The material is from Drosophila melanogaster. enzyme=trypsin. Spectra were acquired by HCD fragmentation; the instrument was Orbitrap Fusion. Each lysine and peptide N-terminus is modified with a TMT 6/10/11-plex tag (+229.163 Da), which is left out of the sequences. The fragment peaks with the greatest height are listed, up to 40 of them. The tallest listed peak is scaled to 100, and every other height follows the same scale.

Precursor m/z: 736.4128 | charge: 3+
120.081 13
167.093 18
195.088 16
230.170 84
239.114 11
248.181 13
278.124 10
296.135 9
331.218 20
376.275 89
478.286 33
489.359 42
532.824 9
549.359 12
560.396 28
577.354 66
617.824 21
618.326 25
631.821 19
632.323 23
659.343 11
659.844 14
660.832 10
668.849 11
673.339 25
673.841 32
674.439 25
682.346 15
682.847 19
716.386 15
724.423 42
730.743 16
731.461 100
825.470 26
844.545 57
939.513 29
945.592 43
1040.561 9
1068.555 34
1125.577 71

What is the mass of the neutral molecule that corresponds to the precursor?
By the relation M = (m/z − 1.00728) × 3, M is 2206.217 Da.

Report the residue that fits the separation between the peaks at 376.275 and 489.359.
They sit 113.084 apart, and that matches leucine or isoleucine (L/I) (residue mass 113.084).

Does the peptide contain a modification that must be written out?
Modifications to report: none.

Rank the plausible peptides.
1) TFVFTNEGHTLGNALK, 99%

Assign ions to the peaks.
| m/z | ion |
|---|---|
| 376.275 | y1 |
| 489.359 | y2 |
| 560.396 | y3 |
| 674.439 | y4 |
| 731.461 | y5 |
| 844.545 | y6 |
| 945.592 | y7 |
| 331.218 | b1 |
| 478.286 | b2 |
| 577.354 | b3 |
| 724.423 | b4 |
| 825.470 | b5 |
| 939.513 | b6 |
| 1068.555 | b7 |
| 1125.577 | b8 |
| 631.821 | b9++ |
| 682.346 | b10++ |
| 532.824 | y8-H2O++ |
| 673.339 | b10-H2O++ |
| 549.359 | a3 |
| 1040.561 | a7 |
| 730.743 | p-NH3+++ |
| 167.093 | internal-GH-CO |
| 195.088 | internal-GH |
| 239.114 | internal-HT |
| 278.124 | internal-GHT-H2O |
| 296.135 | internal-GHT |
| 120.081 | imm(F) |
| 230.170 | whole tag |
| 632.323 | b9++ 13C |
| 673.841 | b10-H2O++ 13C |
| 682.847 | b10++ 13C |